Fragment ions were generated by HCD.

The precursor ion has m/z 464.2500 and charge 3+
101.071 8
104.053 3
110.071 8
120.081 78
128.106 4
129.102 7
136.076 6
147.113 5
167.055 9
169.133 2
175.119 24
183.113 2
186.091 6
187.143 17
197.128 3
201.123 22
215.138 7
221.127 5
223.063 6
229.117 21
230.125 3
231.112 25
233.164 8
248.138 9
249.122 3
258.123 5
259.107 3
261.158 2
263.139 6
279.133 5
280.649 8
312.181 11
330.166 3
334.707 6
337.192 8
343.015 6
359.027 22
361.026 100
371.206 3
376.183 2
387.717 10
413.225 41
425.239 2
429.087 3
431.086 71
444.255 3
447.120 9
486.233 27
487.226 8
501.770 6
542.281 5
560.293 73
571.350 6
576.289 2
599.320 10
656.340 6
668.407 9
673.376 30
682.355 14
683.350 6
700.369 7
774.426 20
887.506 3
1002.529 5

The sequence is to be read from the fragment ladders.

Precursor m/z = 464.2500, charge = 3+, neutral mass = 1389.728 Da.

Beginning at water plus a proton (19.018), read the y ions from the C-terminus:
y1 175.119: +156.101 = R
y2 312.181: +137.062 = H
y3 413.225: +101.044 = T
y4 560.293: +147.068 = F
y5 673.376: +113.083 = L/I
y6 774.426: +101.050 = T
y7 887.506: +113.080 = L/I
y8 1002.529: +115.023 = D
Difference between MH+ and the last y ion: 388.21 = residues left unassigned

Sequence with mass gaps: <388.21>DLTLFTHR. Leu and Ile weigh the same, so both are written L.

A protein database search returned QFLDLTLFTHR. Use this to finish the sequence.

The gap of 388.21 is QFL, calculated 388.211.
The whole peptide comes to 1389.740 Da, against 1389.728 measured.

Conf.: fairly high
Explained peaks: 101.071 a(1), 110.071 Imm-H, 120.081 Imm-F, 175.119 y(1), 187.143 LT-CO internal, 197.128 LT-H2O internal, 201.123 LD-CO internal, 215.138 LT internal, 221.127 FT-CO internal, 229.117 LD internal, 231.112 FT-H2O internal, 233.164 FL-CO internal, 248.138 a(2), 249.122 FT internal, 258.123 b(2)-H2O, 259.107 b(2)-NH3, 261.158 FL internal, 280.649 y(4) 2+, 312.181 y(2), 330.166 DLT internal, 337.192 y(5) 2+, 371.206 b(3)-H2O, 376.183 FLD internal, 387.717 y(6) 2+, 413.225 y(3), 444.255 y(7) 2+, 486.233 b(4)-H2O, 501.770 y(8) 2+, 542.281 y(4)-H2O, 560.293 y(4), 599.320 b(5)-H2O, 673.376 y(5), 700.369 b(6)-H2O, 774.426 y(6), 887.506 y(7), 1002.529 y(8)